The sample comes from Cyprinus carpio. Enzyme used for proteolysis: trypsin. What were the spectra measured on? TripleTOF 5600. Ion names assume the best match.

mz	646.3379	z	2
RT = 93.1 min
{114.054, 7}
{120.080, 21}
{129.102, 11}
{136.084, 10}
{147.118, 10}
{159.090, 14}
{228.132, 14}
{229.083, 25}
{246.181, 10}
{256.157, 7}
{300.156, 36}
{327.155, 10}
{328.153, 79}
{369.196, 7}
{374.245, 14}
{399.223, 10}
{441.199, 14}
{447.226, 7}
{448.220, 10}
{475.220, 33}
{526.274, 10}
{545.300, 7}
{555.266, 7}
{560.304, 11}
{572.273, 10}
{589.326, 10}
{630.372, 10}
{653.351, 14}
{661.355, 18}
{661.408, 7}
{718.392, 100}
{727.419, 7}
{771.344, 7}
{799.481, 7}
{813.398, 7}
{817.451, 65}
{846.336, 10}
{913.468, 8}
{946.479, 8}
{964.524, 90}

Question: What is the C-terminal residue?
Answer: Residue: lysine (K).

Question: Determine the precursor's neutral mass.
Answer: The calculation (m/z − 1.00728) × 2 returns 1290.661 Da.

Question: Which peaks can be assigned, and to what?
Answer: 374.245 y3, 661.355 y5, 718.392 y6, 817.451 y7, 964.524 y8, 114.054 b1, 229.083 b2, 328.153 b3, 475.220 b4, 129.102 y1-H2O, 300.156 a3, 447.226 a4, 120.080 Imm-F, 159.090 Imm-W

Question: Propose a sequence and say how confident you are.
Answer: [+42.0106]-ADVFVGTWNLK - 0.99

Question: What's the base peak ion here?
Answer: It is y6 at m/z 718.392: the last 6 residues (GTWNLK), charge 1+.